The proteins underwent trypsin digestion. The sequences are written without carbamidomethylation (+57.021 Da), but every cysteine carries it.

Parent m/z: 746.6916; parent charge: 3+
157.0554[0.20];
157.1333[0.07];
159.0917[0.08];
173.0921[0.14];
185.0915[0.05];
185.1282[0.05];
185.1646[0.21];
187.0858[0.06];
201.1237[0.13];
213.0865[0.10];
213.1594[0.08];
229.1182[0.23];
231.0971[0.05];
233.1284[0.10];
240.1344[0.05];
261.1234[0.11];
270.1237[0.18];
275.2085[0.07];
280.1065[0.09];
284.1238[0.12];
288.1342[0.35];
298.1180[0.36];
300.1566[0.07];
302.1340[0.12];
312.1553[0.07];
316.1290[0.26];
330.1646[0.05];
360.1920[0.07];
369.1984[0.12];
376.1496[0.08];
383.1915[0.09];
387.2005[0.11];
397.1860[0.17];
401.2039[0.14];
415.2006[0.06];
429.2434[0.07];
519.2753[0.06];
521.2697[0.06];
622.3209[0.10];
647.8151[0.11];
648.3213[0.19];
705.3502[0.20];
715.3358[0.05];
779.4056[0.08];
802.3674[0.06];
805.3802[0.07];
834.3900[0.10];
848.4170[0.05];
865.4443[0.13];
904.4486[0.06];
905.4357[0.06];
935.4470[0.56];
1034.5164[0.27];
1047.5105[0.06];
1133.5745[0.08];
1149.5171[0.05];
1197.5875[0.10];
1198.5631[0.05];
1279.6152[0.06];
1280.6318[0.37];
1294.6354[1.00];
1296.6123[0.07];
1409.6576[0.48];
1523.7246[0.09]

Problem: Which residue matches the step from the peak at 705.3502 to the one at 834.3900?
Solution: For a gap of 129.0398, the match is glutamate (E), with residue mass 129.0426.

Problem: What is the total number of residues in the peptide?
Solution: Peptide length = 18 residues.

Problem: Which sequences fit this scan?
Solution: EWVETAIDPYVTEWDEKK - firm

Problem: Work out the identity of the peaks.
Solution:
  157.1333 int(AI-CO)
  159.0917 immonium W
  173.0921 int(TA)
  185.0915 int(DP-CO)
  185.1282 int(AI)
  201.1237 int(VT)
  213.0865 int(DP)
  229.1182 int(VE)
  231.0971 int(ET)
  233.1284 int(PY-CO)
  261.1234 int(PY)
  275.2085 y2
  284.1238 int(ETA-H2O)
  288.1342 a2
  298.1180 b2-H2O
  300.1566 int(AID)
  302.1340 int(ETA)
  312.1553 int(VET-H2O)
  316.1290 b2
  330.1646 int(VET)
  360.1920 int(PYV)
  376.1496 int(DPY)
  387.2005 a3
  397.1860 b3-H2O
  401.2039 int(VETA)
  415.2006 b3
  519.2753 y4
  647.8151 y10 2+
  705.3502 y5
  834.3900 y6
  935.4470 y7
  1034.5164 y8
  1197.5875 y9
  1294.6354 y10
  1409.6576 y11

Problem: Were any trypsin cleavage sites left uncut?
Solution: The sequence shows 1: after K17.

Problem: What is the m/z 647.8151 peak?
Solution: Assignment for m/z 647.8151: y10 2+, i.e. the last 10 residues (PYVTEWDEKK), charge 2+.

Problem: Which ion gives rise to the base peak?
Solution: What appears at m/z 1294.6354 is y10, namely the last 10 residues (PYVTEWDEKK), charge 1+.